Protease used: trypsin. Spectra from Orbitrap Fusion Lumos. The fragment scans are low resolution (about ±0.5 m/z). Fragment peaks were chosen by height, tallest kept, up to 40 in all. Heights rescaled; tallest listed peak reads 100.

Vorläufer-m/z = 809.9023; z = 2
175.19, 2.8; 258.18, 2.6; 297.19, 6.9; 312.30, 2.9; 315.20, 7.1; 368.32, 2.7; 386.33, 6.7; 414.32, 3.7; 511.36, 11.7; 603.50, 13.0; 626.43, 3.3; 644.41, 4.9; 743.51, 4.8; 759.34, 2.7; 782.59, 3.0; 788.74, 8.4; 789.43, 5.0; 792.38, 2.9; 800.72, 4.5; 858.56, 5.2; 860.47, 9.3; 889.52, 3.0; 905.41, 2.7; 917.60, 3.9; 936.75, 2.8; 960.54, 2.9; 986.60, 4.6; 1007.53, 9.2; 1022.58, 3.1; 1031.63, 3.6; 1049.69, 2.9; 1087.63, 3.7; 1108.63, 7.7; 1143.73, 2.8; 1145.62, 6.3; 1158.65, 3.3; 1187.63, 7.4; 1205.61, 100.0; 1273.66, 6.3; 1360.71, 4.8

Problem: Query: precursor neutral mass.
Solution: The calculation (m/z − 1.00728) × 2 returns 1617.790 Da.

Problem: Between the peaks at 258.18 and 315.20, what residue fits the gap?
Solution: Between the peaks lies a gap of 57.02, matching glycine (G), for which the residue mass is 57.02.

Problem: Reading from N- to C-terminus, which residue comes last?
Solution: The residue is arginine (R).

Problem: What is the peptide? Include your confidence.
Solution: GVTGVPTFAYDGHAAR (near certain)

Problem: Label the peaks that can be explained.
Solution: 175.19 = y1, 258.18 = b3, 297.19 = b4-H2O, 315.20 = b4, 386.33 = a5, 414.32 = b5, 511.36 = y5 or b6, 603.50 = y11²⁺, 626.43 = y6, 759.34 = b8, 789.43 = y7, 860.47 = y8, 1007.53 = y9, 1187.63 = y11-H2O, 1205.61 = y11

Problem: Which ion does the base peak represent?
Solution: You are looking at y11 at m/z 1205.61, which corresponds to the last 11 residues (PTFAYDGHAAR), charge 1+.